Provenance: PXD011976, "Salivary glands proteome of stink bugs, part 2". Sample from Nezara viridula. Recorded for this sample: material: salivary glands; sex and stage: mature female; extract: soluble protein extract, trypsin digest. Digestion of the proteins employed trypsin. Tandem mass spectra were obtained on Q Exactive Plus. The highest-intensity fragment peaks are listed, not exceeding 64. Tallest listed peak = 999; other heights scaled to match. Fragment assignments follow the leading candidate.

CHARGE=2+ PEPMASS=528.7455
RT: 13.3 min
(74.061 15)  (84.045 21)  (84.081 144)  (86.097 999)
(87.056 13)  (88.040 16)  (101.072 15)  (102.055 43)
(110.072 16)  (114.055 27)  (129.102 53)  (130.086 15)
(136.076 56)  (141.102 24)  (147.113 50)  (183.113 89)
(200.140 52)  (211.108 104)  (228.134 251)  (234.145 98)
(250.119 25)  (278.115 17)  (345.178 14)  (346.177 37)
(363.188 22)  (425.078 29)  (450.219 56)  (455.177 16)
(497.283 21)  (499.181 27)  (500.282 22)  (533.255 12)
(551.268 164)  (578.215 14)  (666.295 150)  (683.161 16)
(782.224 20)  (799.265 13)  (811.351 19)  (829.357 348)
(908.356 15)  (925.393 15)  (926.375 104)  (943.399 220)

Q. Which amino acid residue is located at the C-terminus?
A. K, that is, lysine.

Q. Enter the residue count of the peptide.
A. Number of residues: 9.

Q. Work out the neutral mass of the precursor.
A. 1055.476 Da. Working: subtract the proton mass 1.00728 from the m/z, then multiply by 2.

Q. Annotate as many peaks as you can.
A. 147.113 [y1 +K], 234.145 [y2 +S], 363.188 [y3 +E], 450.219 [y4 +S], 551.268 [y5 +T], 666.295 [y6 +D], 829.357 [y7 +Y], 943.399 [y8 +N], 228.134 [b2 +IN], 129.102 [y1-H2O], 130.086 [y1-NH3], 345.178 [y3-H2O], 533.255 [y5-H2O], 811.351 [y7-H2O], 925.393 [y8-H2O], 926.375 [y8-NH3], 211.108 [b2-NH3], 200.140 [a2], 250.119 [int(NY-CO)], 278.115 [int(NY)], 74.061 [immonium T], 84.045 [immonium E-H2O], 84.081 [immonium K-NH3], 86.097 [immonium L/I], 87.056 [immonium N], 88.040 [immonium D], 102.055 [immonium E], 136.076 [immonium Y]

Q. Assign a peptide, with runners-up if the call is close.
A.
1. INYDTSESK | 99%

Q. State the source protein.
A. U1 small nuclear ribonucleoprotein 70 kDa (NEZAVI_LOCUS5188, A0A9P0EGF9), residues 109 to 117.